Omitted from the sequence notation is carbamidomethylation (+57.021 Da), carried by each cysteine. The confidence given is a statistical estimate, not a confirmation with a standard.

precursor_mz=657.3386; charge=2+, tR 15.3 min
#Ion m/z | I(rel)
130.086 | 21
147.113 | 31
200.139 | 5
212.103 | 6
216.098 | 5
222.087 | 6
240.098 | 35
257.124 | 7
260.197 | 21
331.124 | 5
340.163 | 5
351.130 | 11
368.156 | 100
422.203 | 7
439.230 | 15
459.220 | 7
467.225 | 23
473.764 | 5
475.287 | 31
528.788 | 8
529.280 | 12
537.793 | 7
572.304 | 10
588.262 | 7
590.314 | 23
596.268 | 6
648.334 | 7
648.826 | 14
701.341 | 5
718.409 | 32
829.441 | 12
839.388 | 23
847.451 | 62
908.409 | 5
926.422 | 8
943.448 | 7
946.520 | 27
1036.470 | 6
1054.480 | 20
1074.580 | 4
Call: (-17.03)-QQQVEKDSQIK
How sure: near certain, 99%
Chemical formula: C55H92N16O21; Error: +0.3 ppm; Bond coverage: 9 of 10; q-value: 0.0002; Order not fixed by the main ion series: Q1-Q2
Identified fragments: 368.156 b3 | 847.451 y7 | 240.098 b2 | 718.409 y6 | 475.287 y4 | 147.113 y1 | 946.520 y8 | 467.225 b4 | 590.314 y5 | 839.388 b7 | 130.086 y1-NH3 | 260.197 y2 | 1054.480 b9 | 439.230 a4 | 648.826 prec-NH3^2 | 829.441 y7-H2O | 529.280 y9-NH3^2 | 351.130 b3-NH3 | 572.304 y5-H2O | 528.788 y9-H2O^2 | 926.422 b8 | 648.334 prec-H2O^2 | 257.124 internal QQ | 459.220 internal KDSQ | 537.793 y9^2 | 212.103 a2 | 222.087 b2-H2O | 1036.470 b9-H2O | 596.268 b5 | 473.764 y8^2 | 216.098 internal SQ | 908.409 b8-H2O | 331.124 internal DSQ | 340.163 a3 | 1074.580 y9

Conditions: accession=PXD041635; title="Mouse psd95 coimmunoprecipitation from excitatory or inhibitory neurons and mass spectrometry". The analysed material came from Mus musculus. Conditions of this sample: genotype: PSD95-GFP knock-in, Cre in CaMKII excitatory neurons; neuron type: excitatory; extract: GFP nanobody pull-down of PSD95 complexes. The peptides result from digestion with trypsin. Instrument: LTQ; fragmentation: HCD.